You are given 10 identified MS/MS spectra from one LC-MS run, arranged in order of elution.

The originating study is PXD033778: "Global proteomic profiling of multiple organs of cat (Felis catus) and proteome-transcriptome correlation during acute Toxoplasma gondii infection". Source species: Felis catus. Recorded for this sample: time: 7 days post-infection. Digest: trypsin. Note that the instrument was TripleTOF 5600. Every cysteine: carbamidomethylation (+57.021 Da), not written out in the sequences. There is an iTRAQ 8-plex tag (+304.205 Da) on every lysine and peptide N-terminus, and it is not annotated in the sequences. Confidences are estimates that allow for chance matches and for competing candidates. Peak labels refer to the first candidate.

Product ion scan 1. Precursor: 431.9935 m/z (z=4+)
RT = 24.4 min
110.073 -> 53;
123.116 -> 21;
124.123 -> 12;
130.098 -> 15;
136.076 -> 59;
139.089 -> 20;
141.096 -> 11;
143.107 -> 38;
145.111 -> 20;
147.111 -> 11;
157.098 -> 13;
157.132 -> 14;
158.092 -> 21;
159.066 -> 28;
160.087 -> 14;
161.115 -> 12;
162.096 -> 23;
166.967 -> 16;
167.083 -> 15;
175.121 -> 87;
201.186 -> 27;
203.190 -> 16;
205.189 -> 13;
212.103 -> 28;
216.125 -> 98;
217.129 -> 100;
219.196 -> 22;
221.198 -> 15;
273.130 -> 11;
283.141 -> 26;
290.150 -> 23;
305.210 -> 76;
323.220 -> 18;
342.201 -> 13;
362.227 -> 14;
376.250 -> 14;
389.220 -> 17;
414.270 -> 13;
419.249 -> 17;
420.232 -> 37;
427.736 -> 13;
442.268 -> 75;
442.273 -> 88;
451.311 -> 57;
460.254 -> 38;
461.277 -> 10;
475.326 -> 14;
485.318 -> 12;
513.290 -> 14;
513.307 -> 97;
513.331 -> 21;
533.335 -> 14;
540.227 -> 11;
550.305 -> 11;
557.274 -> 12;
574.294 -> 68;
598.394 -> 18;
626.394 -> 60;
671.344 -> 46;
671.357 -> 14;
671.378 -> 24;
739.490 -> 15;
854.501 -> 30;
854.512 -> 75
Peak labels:
175.12	y1+
290.15	y2+
389.22	y3+
460.25	y4+
574.29	y5+
671.34	y6+
442.27	b1+
513.31	b2+
626.39	b3+
739.49	b4+
854.50	b5+
158.09	y1-NH3+
557.27	y5-NH3+
414.27	a1+
485.32	a2+
598.39	a3+
427.74	p-NH3++++
283.14	internal PNA
342.20	internal LLD
110.07	H immonium
Rank 1: HALLDVTPNAVDR
Confidence: 99%
Other contenders: none
Elemental formula: C68[13C]7H125N22[15N]O23; Precursor mass error: -4.3 ppm; Source protein: Tight junction protein 1 (TJP1, A0ABI7WLL3); Organism: Felis catus

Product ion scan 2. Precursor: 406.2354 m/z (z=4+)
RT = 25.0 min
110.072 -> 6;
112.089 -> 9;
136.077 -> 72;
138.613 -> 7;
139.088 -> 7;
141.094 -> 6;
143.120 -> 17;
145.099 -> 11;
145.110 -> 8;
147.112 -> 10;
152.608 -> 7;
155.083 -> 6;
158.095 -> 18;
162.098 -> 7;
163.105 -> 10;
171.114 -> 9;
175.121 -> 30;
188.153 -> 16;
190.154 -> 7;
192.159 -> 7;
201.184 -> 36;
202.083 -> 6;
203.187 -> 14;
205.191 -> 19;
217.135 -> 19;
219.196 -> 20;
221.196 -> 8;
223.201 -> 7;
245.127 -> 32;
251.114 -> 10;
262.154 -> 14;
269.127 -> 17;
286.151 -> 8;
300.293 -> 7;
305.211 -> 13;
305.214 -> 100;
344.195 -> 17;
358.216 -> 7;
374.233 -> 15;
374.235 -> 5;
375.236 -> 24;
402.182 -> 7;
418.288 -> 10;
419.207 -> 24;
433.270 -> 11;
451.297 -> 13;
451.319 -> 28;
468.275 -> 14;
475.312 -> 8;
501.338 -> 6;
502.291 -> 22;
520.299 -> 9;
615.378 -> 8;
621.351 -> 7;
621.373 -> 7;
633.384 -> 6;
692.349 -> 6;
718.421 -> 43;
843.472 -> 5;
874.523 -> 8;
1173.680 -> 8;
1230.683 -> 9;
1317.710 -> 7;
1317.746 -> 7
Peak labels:
175.12	y1+
262.15	y2+
375.24	y3+
621.37	y5+
718.42	y6+
874.52	y7+
502.29	y8++
1173.68	y10+
1230.68	y11+
158.10	y1-NH3+
245.13	y2-NH3+
344.20	internal PFV
305.21	whole tag
Rank 1: SGGLERPFVLSR
Confidence: 99%
Other contenders: none
Elemental formula: C65[13C]7H120N21[15N]O20; Precursor mass error: -8.0 ppm; Source protein: Glucosidase II alpha subunit (GANAB, A0ABI8ARR4); Organism: Felis catus

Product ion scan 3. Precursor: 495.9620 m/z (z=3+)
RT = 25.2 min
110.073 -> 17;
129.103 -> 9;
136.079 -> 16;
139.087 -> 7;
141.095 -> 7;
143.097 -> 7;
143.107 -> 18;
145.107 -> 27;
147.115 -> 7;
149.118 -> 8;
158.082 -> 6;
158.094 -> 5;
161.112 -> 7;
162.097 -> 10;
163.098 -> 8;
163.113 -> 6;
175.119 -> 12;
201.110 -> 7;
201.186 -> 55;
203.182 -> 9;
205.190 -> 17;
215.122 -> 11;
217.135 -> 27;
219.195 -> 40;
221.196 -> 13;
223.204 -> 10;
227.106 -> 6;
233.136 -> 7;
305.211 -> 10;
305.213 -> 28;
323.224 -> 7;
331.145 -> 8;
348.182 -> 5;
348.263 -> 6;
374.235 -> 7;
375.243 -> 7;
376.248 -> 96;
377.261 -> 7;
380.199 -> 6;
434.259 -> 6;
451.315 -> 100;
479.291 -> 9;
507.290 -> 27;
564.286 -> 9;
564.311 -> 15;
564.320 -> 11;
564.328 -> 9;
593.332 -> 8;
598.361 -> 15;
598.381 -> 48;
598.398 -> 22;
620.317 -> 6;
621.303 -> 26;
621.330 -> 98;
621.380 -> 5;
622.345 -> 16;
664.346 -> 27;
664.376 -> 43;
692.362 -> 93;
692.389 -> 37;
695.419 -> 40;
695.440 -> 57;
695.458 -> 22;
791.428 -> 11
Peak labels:
451.32	y1+
598.38	y2+
695.44	y3+
376.25	b1+
507.29	b2+
564.31	b3+
621.33	b4+
692.36	b5+
791.43	b6+
479.29	a2+
593.33	a4+
664.38	a5+
305.21	whole tag
Rank 1: AMGGAVPFK
Confidence: 90%
Other contenders: none
Elemental formula: C54[13C]14H112N16[15N]2O16S; Precursor mass error: +0.5 ppm; Source protein: Phosphoserine phosphatase (PSPH, A0ABI7XMX9); Organism: Felis catus

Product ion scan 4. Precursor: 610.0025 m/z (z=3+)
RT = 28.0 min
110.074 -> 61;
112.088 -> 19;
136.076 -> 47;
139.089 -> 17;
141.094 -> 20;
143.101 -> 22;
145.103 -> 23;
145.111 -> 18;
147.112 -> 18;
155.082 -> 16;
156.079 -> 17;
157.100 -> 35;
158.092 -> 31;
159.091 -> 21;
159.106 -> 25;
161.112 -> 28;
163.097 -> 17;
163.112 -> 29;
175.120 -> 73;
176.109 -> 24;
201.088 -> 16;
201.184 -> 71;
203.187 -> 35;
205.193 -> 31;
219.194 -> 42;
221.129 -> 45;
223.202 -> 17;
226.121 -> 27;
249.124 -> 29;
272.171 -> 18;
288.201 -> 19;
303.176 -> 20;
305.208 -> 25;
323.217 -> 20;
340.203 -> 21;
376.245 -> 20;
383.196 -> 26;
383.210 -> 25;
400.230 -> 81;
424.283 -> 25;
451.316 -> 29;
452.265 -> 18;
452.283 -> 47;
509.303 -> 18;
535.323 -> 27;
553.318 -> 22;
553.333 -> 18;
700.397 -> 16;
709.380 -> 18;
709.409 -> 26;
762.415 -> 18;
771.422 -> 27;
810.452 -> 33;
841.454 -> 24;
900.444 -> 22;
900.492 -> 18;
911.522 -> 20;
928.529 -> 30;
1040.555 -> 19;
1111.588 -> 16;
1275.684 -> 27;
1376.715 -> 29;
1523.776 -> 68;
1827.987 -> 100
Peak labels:
175.12	y1+
303.18	y3+
400.23	y4+
928.53	y9+
1275.68	y12+
1376.72	y13+
452.28	b1+
553.33	b2+
700.40	b3+
771.42	b4+
900.49	b5+
158.09	y1-NH3+
383.21	y4-NH3+
709.41	y7-NH3+
810.45	y8-NH3+
911.52	y9-NH3+
1040.56	y10-NH3+
1111.59	y11-NH3+
535.32	b2-H2O+
424.28	a1+
226.12	internal PGA
112.09	R-NH3 immonium
Rank 1: FTFAETTGLRPGAR
Confidence: 99%
Other contenders: none
Elemental formula: C75[13C]7H130N23[15N]O23; Precursor mass error: -4.9 ppm; Source protein: Signal-induced proliferation-associated 1 (SIPA1, A0ABI8AME4); Organism: Felis catus

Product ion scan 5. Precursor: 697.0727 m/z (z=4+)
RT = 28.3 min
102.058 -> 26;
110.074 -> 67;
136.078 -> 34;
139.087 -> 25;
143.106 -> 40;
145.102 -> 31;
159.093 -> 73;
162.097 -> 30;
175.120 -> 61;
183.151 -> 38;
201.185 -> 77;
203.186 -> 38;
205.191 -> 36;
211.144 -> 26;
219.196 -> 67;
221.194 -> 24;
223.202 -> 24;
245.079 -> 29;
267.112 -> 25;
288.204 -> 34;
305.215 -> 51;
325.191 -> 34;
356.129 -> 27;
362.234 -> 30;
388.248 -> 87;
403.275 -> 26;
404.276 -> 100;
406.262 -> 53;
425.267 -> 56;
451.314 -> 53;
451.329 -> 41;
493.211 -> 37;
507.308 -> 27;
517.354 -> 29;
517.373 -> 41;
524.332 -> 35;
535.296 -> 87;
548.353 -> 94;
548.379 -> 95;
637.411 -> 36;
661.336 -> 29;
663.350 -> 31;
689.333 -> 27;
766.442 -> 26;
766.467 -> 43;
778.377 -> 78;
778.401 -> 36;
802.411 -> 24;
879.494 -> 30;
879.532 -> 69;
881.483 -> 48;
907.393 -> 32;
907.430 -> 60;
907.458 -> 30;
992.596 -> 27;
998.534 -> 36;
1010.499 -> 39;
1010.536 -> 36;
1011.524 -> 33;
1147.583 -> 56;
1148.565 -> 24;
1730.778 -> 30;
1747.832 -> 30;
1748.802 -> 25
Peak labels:
175.12	y1+
288.20	y2+
425.27	y3+
524.33	y4+
637.41	y5+
766.47	y6+
881.48	y7+
1010.54	y8+
1147.58	y9+
1747.83	y14+
406.26	b1+
535.30	b2+
663.35	b3+
778.38	b4+
907.43	b5+
1730.78	y14-NH3+
507.31	a2+
110.07	H immonium
159.09	W immonium
305.22	whole tag
Rank 1: TEQDEMGNWNEHEDELVHLR
Confidence: 99%
Other contenders: none
Elemental formula: C110[13C]7H177N34[15N]O42S; Precursor mass error: -3.6 ppm; Source protein: Dihydropyrimidine dehydrogenase [NADP(+)] (DPYD, A0ABI7YEE6); Organism: Felis catus

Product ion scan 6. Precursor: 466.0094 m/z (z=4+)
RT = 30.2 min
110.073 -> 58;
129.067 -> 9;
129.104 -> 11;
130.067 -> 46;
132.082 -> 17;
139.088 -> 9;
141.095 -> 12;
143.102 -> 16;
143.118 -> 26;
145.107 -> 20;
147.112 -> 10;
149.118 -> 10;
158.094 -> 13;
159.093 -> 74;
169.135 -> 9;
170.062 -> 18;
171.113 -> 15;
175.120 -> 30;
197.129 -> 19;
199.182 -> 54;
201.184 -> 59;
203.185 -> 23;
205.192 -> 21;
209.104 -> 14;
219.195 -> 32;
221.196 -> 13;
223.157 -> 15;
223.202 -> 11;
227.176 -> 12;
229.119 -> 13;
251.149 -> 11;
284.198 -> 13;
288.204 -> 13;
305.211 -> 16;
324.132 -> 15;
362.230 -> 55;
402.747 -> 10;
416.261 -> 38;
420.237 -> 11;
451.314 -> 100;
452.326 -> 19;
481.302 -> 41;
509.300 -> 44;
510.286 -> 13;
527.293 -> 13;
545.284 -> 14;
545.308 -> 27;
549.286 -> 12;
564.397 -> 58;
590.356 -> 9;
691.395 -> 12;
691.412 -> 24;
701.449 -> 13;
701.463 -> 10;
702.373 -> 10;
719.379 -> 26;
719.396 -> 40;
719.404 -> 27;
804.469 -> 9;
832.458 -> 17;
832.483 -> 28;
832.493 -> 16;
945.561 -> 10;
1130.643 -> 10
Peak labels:
175.12	y1+
288.20	y2+
416.26	y3+
545.31	y4+
590.36	b2+
719.40	b3+
832.48	b4+
945.56	b5+
1130.64	b7+
158.09	y1-NH3+
527.29	y4-H2O+
702.37	b3-NH3+
691.41	a3+
159.09	W immonium
305.21	whole tag
Rank 1: REELIANWEQIR
Confidence: 99%
Other contenders: none
Elemental formula: C75[13C]7H133N24[15N]O24; Precursor mass error: -4.1 ppm; Source protein: Spectrin alpha, non-erythrocytic 1 (SPTAN1, A0ABI8AFI9); Organism: Felis catus

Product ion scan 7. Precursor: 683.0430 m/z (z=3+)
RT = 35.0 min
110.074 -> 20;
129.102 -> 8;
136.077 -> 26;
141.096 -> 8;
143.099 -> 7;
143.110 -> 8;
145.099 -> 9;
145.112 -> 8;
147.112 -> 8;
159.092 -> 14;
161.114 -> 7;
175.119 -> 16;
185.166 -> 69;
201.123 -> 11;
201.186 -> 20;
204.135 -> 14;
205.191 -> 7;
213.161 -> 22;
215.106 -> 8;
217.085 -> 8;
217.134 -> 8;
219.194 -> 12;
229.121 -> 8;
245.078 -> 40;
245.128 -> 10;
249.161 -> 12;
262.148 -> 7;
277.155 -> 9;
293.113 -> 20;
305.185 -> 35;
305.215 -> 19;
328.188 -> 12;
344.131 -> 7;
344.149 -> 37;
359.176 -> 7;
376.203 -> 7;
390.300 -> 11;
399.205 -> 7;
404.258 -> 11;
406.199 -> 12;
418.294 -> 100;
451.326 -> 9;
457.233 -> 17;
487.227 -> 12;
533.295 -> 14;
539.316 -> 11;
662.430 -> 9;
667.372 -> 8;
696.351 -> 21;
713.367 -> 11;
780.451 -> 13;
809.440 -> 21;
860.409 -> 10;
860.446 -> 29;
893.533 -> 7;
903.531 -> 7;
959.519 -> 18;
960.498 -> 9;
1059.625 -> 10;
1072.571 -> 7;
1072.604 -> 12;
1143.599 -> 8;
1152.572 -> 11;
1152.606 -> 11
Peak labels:
175.12	y1+
262.15	y2+
399.21	y3+
713.37	y6+
860.45	y7+
959.52	y8+
1072.60	y9+
418.29	b1+
662.43	b3+
245.13	y2-NH3+
696.35	y6-NH3+
390.30	a1+
487.23	internal PFNQ
110.07	H immonium
305.22	whole tag
Rank 1: IPFNQALVFSNLHSR
Confidence: 90%
Other contenders: none
Elemental formula: C87[13C]7H147N26[15N]O24; Precursor mass error: -12.0 ppm; Source protein: RNA helicase (DDX20, A0ABI8A4R9); Organism: Felis catus

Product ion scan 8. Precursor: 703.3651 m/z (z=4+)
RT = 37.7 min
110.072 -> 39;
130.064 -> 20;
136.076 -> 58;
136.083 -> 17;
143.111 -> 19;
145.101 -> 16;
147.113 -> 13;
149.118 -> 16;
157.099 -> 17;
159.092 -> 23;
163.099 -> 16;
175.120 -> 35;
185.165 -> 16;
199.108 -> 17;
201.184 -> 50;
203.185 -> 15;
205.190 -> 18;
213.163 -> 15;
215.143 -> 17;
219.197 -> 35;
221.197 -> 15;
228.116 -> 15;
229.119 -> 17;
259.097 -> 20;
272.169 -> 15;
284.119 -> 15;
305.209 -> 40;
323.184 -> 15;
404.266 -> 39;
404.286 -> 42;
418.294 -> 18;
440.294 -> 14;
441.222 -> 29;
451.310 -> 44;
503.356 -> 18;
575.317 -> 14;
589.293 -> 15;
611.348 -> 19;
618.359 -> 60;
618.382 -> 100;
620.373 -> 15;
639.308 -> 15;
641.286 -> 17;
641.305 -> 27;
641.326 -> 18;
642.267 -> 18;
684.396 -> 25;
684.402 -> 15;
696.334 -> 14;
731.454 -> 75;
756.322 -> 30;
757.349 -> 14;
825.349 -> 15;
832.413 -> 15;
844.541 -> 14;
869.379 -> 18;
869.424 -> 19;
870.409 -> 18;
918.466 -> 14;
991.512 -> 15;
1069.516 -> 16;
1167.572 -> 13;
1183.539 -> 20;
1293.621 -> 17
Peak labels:
175.12	y1+
441.22	y3+
641.31	y5+
756.32	y6+
869.42	y7+
1069.52	y9+
832.41	y14++
404.29	b1+
503.36	b2+
618.38	b3+
731.45	b4+
844.54	b5+
1293.62	y11-H2O+
110.07	H immonium
Rank 1: VVDLLTMASQHQNTVLDAEHER
Confidence: 99%
Other contenders: none
Elemental formula: C112[13C]7H196N35[15N]O40S; Precursor mass error: -0.8 ppm; Source protein: E3 ubiquitin-protein ligase (UBR3, A0ABI7ZN83); Organism: Felis catus

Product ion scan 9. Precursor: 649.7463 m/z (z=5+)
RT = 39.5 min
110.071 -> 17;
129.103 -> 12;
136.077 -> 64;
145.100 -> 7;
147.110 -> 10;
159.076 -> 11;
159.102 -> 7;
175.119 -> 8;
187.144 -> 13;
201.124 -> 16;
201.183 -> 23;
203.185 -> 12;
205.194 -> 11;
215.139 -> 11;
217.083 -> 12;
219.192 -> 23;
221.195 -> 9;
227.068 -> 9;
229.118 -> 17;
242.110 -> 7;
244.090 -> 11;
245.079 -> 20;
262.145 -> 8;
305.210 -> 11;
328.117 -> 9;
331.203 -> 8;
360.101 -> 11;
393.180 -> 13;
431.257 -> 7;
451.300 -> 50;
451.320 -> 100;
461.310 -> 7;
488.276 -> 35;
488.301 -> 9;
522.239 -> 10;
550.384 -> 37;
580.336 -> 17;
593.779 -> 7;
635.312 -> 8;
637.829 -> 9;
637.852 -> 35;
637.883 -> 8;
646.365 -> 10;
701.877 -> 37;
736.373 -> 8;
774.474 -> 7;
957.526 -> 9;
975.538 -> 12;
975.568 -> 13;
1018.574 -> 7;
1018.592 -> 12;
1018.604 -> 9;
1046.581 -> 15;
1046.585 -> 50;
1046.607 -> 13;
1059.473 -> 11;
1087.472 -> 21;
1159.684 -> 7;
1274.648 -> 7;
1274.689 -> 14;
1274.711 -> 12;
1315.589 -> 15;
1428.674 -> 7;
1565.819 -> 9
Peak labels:
451.32	y1+
550.38	y2+
461.31	b1+
331.20	b3++
774.47	b4+
431.26	b5++
975.54	b6+
488.28	b6++
1046.59	b7+
1159.68	b8+
580.34	b8++
1274.71	b9+
637.85	b9++
701.88	b10++
1565.82	b11+
957.53	b6-H2O+
1018.59	a7+
159.08	internal TG
187.14	internal TI-CO
201.12	internal IS
215.14	internal TI
229.12	internal ID
244.09	internal DQ
360.10	internal DED
136.08	Y immonium
305.21	whole tag
Rank 1: RAEISNAIDQYVTGTIGEDEDLVK
Confidence: 99%
Other contenders: none
Elemental formula: C126[13C]14H230N36[15N]2O49; Precursor mass error: -4.1 ppm; Source protein: Bifunctional purine biosynthesis protein ATIC (ATIC, A0ABI7ZRX7); Organism: Felis catus

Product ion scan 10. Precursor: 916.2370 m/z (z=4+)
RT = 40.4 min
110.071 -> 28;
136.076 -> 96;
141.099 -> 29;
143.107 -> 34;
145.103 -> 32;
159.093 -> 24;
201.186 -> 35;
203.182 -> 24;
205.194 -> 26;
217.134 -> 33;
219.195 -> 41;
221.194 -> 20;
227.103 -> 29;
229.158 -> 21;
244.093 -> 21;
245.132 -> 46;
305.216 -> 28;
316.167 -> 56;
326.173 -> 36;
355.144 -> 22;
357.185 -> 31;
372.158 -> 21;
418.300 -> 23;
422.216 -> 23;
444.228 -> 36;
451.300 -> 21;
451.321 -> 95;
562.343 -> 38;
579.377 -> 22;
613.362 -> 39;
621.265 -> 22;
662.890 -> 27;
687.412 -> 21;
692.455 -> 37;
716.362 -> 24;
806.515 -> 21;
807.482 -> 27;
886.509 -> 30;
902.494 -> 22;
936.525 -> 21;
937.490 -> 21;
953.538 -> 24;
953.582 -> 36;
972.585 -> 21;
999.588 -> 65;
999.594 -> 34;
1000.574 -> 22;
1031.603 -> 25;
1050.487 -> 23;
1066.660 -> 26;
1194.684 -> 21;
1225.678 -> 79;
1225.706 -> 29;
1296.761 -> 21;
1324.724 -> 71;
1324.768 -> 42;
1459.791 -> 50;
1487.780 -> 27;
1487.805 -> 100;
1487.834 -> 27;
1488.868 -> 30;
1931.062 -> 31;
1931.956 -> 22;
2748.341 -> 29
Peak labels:
451.32	y1+
579.38	y2+
692.46	y3+
806.52	y4+
953.58	y5+
1066.66	y6+
687.41	b3+
886.51	b5+
999.59	b6+
1225.68	b8+
1324.77	b9+
662.89	b9++
1487.81	b10+
1931.06	b15+
562.34	y2-NH3+
1296.76	a9+
316.17	internal PFA
326.17	internal PEV
444.23	internal PFAAG
136.08	Y immonium
305.22	whole tag
Rank 1: RPEAQLPEVYPFAAGMYQNELFNLQK
Confidence: 99%
Other contenders: none
Elemental formula: C154[13C]14H257N41[15N]2O46S; Precursor mass error: -1.0 ppm; Source protein: IQ motif containing GTPase activating protein 2 (IQGAP2, A0ABI7Z515); Organism: Felis catus